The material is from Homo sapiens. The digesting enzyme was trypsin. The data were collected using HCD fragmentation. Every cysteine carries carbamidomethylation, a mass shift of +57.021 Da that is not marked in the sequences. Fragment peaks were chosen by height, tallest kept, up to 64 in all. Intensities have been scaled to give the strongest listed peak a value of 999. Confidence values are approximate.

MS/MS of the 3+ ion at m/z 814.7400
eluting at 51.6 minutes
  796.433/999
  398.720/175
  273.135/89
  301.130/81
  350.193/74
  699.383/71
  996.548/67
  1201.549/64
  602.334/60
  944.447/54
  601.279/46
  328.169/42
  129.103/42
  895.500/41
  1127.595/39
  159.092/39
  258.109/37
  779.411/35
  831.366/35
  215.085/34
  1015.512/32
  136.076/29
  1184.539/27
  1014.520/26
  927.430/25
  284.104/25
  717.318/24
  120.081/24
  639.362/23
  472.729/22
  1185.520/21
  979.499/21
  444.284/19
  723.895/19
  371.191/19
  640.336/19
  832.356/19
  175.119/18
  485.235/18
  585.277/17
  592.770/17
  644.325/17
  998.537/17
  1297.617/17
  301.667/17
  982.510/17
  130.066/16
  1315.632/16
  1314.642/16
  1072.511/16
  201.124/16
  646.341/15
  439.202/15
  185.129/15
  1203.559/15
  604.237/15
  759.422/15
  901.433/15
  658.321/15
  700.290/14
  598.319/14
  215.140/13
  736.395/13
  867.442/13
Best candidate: NWSTDLNIQEIMTVPPPSVSGR selected as M+1
Reliability: high, 90%
Mods: none
Molecular formula: C106H169N29O35S
Calculated monoisotopic mass: 2440.2057 Da
Share of listed intensity explained: 73%
Source protein: TraB domain-containing protein (TRABD, Q9H4I3)
Species: Homo sapiens
Order taken from the database: N1-W2, S3-D5, P17-G21
Matched peaks:
796.433  y8
398.720  y8(2+)
273.135  a2
301.130  b2
350.193  y7(2+)
699.383  y7
996.548  y10
1201.549  b10
944.447  b8
895.500  y9
1127.595  y11
159.092  imm(W)
258.109  int QE
779.411  y8-NH3
831.366  b7
927.430  b8-NH3
284.104  b2-NH3
717.318  b6
371.191  int IQE
175.119  y1
485.235  int NIQE
1297.617  b11-NH3
301.667  y6(2+)
1314.642  b11
1072.511  b9
201.124  int TV
604.237  b5
700.290  b6-NH3